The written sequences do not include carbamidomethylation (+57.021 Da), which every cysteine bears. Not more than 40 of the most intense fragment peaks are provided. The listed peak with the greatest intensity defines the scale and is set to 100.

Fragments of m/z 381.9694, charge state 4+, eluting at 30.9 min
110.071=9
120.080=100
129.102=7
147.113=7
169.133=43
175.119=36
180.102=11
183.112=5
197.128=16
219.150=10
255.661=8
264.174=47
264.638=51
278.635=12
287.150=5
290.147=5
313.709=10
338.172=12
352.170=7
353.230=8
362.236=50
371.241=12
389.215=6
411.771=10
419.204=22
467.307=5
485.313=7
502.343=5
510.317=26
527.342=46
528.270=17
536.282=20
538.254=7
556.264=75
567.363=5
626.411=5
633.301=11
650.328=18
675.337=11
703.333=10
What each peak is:
y1	175.119
y4	527.342
y4²⁺	264.174
y5	626.411
y5²⁺	313.709
y6²⁺	362.236
y7²⁺	411.771
b3	419.204
b4	556.264
b4²⁺	278.635
b5	703.333
b5²⁺	352.170
y4-NH3	510.317
y4-NH3²⁺	255.661
b2-NH3	287.150
b4-H2O	538.254
a4	528.270
a5	675.337
internal-VP-CO	169.133
internal-VP	197.128
internal-PVR	353.230
imm. H	110.071
imm. F	120.080
Interpretation: FRDHFVPVPVRR (0.99)
Molecular formula: C71H109N23O15 | Intensity explained: 75% | Bonds covered: 7 of 11 | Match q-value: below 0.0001 | Species: Toxoplasma gondii | Neutral mass: 1523.848 Da | Order not fixed by the main ion series: F1-D3, P9-R11

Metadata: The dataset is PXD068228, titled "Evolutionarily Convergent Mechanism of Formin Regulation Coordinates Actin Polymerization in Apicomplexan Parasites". The sample material stems from Toxoplasma gondii ME49. The sample: strain: ME49; extract: in-gel tryptic digest. Digestion: trypsin. Source instrument: Orbitrap Eclipse.